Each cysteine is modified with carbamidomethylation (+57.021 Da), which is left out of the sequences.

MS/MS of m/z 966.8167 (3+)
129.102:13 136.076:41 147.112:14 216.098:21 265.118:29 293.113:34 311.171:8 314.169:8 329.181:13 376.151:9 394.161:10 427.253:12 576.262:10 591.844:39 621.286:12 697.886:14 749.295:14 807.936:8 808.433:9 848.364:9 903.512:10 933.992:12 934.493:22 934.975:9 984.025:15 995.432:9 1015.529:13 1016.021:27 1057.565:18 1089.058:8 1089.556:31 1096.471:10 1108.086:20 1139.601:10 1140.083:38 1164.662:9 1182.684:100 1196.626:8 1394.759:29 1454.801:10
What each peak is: 129.102 (y1-18) | 136.076 (imm Y) | 147.112 (y1) | 216.098 (internal TN) | 265.118 (a2) | 293.113 (b2) | 311.171 (internal TNL-18) | 329.181 (internal TNL) | 376.151 (b3-18) | 394.161 (b3) | 591.844 (y11^2) | 621.286 (b5) | 807.936 (y15^2) | 808.433 (y15^2 M+1) | 1015.529 (y19^2) | 1016.021 (y19^2 M+1) | 1089.058 (y20^2) | 1164.662 (y11-18) | 1182.684 (y11)
Ranking:
* YETNLTFVGCVGM[Oxidation]LDPPRIEVASSVK (0.90)
Mods: oxidation on M13 | Molecular formula: C127H204N32O41S2 | Precursor error: -0.7 ppm | Intensity explained: 57% | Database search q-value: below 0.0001 | Protein's organism: Mus musculus | Precursor neutral mass: 2897.428 Da

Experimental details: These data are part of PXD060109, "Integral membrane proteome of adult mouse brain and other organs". Sample source (organism): Mus musculus. Sample details: genotype: wild type; material: heart; extract: integral membrane fraction (carbonate-extracted); time: adult. Digestion enzyme: trypsin.